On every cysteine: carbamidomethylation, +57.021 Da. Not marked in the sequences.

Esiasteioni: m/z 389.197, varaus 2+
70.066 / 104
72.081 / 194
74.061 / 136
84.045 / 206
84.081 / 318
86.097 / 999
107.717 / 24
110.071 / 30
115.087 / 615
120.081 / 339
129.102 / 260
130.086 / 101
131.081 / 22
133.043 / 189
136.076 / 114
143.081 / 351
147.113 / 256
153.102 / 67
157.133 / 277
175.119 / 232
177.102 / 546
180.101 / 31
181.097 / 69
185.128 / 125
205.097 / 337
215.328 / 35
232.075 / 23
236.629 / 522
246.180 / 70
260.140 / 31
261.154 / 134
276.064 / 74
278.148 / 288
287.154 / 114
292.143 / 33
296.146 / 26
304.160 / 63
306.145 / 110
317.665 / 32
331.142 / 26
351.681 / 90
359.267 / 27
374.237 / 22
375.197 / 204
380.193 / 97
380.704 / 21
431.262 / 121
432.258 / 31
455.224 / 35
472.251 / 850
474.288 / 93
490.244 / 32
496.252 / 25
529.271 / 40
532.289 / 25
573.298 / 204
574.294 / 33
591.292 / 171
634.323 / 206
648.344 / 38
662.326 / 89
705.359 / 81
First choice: GFTPAER [secure]
Modifications: none; Molecular formula: C34H52N10O11; Explained intensity: 45%; Bond coverage: 5 of 6; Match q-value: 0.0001; From protein: W2 domain-containing protein (100115368, A0A7M7LUF7); Neutral mass: 776.379 Da
Fragment assignments:
ion	m/z
y1	175.119
y2	304.160
y3	375.197
y4	472.251
y4(2+)	236.629
y5	573.298
y5(2+)	287.154
b2	205.097
b3	306.145
y4-17	455.224
y6-18(2+)	351.681
a2	177.102
a3	278.148
precursor-18(2+)	380.193
Imm-P	70.066
Imm-T	74.061
Imm-E-18	84.045
Imm-F	120.081
Probably mixed in: LACGLGGK/2 at m/z 388.21, with y1 147.113, b2 185.128, y3 261.154, y4 374.237, y5 431.262, y6 591.292, y7 662.326

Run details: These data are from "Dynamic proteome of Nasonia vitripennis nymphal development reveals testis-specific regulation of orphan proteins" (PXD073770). organism=Nasonia vitripennis. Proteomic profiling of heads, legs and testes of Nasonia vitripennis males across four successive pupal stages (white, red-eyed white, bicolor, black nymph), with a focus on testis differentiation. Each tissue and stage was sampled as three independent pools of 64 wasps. Digest: trypsin. Run on Q Exactive HF.